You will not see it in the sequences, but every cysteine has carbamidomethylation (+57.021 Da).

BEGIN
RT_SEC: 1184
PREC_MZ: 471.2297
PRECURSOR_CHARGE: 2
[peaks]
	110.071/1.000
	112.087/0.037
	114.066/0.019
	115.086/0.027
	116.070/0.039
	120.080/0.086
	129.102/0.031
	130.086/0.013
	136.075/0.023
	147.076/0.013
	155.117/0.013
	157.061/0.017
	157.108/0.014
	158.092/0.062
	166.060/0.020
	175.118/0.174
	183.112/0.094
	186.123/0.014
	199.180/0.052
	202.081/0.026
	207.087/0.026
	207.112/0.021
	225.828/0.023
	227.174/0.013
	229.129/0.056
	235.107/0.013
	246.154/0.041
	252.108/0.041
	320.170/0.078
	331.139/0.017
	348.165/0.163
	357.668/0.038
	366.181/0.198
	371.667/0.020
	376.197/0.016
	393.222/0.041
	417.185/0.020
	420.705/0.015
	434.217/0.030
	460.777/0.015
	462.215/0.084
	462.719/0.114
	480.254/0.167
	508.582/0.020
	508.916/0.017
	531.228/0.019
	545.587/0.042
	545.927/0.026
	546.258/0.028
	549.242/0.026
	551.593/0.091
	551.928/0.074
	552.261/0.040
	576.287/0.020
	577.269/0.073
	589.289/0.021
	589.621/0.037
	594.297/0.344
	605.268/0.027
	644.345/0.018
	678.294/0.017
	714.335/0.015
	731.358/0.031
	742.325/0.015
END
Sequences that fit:
1. [-17.0265]-QVHNSFAR (99%)
Modified residues: cyclisation to pyroglutamate on the N-terminus; Calculated mass: 940.4515 Da; Mass error: -7.1 ppm; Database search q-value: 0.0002; Protein: Ubiquitin carboxyl-terminal hydrolase isozyme L5 (UCHL5, Q9Y5K5); Taxon: Homo sapiens; Stretches of unproven order: Q1-V2
Explained peaks: imm. H = 110.071 | imm. R-NH3 = 112.087 | imm. F = 120.080 | y1-H2O = 157.108 | y1-NH3 = 158.092 | y1 = 175.118 | a2 = 183.112 | internal NS = 202.081 | internal SF-CO = 207.112 | y2-NH3 = 229.129 | internal SF = 235.107 | y2 = 246.154 | internal HN = 252.108 | a3 = 320.170 | b3-NH3 = 331.139 | b3 = 348.165 | y6-NH3 2+ = 357.668 | y6 2+ = 366.181 | y3-NH3 = 376.197 | y3 = 393.222 | parent-NH3 2+ = 462.719 | y4 = 480.254 | b5-H2O = 531.228 | b5 = 549.242 | y5-H2O = 576.287 | y5-NH3 = 577.269 | y5 = 594.297 | b6-H2O = 678.294 | y6-NH3 = 714.335 | y6 = 731.358

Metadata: The sample comes from Homo sapiens. Sample conditions: strain: Expi293F; material: purified recombinant PBAF complex bound to acetylated nucleosome; treatment: DSS cross-linking with ADP-BeF3. Enzyme used for proteolysis: trypsin. The fragmentation method was HCD, and the measurements were made on Q Exactive.